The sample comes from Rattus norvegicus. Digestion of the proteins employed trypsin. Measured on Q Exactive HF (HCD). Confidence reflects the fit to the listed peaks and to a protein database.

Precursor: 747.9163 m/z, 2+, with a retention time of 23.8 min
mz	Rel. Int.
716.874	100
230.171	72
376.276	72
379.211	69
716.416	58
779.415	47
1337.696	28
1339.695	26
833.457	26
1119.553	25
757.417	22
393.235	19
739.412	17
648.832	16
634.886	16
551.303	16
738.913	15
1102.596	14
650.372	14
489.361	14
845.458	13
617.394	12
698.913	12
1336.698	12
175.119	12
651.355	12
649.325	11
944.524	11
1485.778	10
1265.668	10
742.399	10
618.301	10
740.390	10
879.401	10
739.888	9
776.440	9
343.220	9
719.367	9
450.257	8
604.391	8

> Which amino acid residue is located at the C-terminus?
K (lysine).

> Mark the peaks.
376.276 y1 +K(+229.16), 716.416 y4 +PQD, 845.458 y5 +E, 944.524 y6 +V, 1102.596 y8 +GT, 393.235 b1 +(+229.16)-Y, 450.257 b2 +G, 551.303 b3 +T, 650.372 b4 +V, 779.415 b5 +E, 1119.553 b8 +PQD, 738.913 prec-H2O++, 230.171 whole tag, 739.412 prec-H2O++ M+1

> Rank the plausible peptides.
(+229.16)-YGTVEPQDK(+229.16)
Estimated probability: 99%

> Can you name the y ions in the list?
y1, y4, y5, y6 and y8.

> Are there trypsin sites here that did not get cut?
There are none.